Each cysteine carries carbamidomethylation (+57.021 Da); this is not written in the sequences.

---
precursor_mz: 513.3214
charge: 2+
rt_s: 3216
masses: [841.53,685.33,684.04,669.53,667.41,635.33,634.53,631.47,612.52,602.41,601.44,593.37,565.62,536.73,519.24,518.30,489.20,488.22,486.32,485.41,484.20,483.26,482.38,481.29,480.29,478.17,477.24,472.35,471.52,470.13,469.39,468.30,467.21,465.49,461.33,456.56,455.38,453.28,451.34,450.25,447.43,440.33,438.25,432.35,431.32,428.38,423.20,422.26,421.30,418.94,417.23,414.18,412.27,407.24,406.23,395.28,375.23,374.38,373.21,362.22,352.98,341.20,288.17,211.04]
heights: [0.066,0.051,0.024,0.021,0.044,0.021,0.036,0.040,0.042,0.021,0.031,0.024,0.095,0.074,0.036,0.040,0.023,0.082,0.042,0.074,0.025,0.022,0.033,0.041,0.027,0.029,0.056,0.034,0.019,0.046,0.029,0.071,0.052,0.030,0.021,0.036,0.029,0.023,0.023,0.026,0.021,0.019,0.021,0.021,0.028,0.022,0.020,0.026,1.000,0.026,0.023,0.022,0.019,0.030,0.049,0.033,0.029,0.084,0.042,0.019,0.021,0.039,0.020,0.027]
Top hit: LAPLITELR
Match confidence: high
Mods: none | Molecular formula: C47H84N12O13 | Precursor error: +0.2 ppm | Explained intensity: 38% | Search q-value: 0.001 | Protein match: IFT81 calponin homology domain-containing protein (TCDM_04037, V5BM72) | Observed mass: 1024.628 Da | Order not fixed by the main ion series: L1-A2, P3-L4, L8-R9
Marked peaks: 288.17 y2+ | 417.23 y3+ | 518.30 y4+ | 631.47 y5+ | 841.53 y7+ | 421.30 y7++ | 395.28 b4+

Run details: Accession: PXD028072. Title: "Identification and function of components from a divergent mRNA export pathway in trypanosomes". The biological source of the sample is Trypanosoma cruzi Dm28c. The proteins were cleaved with trypsin. For these measurements the instrument was LTQ Orbitrap XL ETD. Fragment masses are of low resolution, good to about 0.5 m/z.